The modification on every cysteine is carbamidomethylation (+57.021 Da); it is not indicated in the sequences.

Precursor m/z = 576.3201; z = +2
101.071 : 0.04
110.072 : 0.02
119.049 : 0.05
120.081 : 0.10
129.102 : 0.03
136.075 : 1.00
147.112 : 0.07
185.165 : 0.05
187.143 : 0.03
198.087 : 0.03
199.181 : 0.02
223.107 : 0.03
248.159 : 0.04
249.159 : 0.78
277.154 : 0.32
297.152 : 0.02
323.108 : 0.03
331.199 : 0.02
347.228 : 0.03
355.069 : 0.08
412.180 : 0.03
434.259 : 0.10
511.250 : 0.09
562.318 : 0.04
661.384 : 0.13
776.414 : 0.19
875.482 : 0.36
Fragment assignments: 101.071 is Q immonium, 129.102 is y_1-H2O, 136.075 is Y immonium, 147.112 is y_1, 248.159 is y_2, 249.159 is a_2, 277.154 is b_2, 331.199 is y_6(2+), 347.228 is y_3, 434.259 is y_4, 562.318 is y_5, 661.384 is y_6, 776.414 is y_7, 875.482 is y_8
Peptide call: YLVDVQSVTK
Match probability: 99%
Modified residues: none | Molecular formula: C52H86N12O17 | Share of listed intensity explained: 85% | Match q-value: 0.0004 | Neutral mass: 1150.626 Da | Order not fixed by the main ion series: Y1-L2

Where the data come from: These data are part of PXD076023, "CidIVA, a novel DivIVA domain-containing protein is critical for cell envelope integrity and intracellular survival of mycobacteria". The sample: organism: Mycobacterium smegmatis; material: cell lysate immunoprecipitate; treatment: anti-FLAG pull-down; time: 12 h growth. The peptides result from digestion with trypsin. Precursors were fragmented using HCD; instrument: orbitrap.